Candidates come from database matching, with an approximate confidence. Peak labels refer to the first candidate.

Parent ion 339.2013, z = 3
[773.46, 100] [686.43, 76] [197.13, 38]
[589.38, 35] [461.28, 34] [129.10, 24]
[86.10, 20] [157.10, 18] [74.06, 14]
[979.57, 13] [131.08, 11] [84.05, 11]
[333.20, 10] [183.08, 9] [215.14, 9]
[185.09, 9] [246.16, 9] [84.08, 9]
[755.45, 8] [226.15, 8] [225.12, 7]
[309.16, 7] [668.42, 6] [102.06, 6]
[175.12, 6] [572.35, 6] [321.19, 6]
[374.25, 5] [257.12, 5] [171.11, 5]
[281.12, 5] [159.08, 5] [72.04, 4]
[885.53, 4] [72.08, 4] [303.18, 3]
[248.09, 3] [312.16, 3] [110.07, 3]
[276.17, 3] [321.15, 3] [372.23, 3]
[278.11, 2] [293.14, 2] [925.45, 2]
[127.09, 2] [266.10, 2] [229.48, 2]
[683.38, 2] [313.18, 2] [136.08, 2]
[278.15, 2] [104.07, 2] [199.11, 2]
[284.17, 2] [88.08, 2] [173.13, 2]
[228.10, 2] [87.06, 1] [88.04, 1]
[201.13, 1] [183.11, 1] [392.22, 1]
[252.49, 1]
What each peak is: 175.12 y1, 246.16 y2, 374.25 y3, 461.28 y4, 589.38 y5, 686.43 y6, 229.48 y6+++, 773.46 y7, 572.35 y5-NH3, 668.42 y6-H2O, 755.45 y7-H2O, 225.12 b2-H2O, 312.16 b3-H2O, 102.06 a1, 215.14 a2, 333.20 p-H2O+++, 157.10 internal SP-CO, 185.09 internal SP, 226.15 internal PK, 84.05 imm. E-H2O, 84.08 imm. K-NH3, 86.10 imm. L/I
Top hit: ELSPKSKAR
Probability: 99%
Not ruled out: -
Elemental formula: C43H78N14O14; Calculated monoisotopic mass: 1014.5822 Da; Mass error: -0.1 ppm; Explained intensity: 66%; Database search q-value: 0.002; Protein match: MAP7 domain-containing protein 1 (MAP7D1, Q3KQU3); Position in protein: 458-466; Neutral mass: 1014.582 Da; Order not fixed by the main ion series: E1-L2

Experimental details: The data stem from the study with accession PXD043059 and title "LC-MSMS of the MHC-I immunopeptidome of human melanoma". Sample source (organism): Homo sapiens. Protease digestion: not performed. Measured on orbitrap.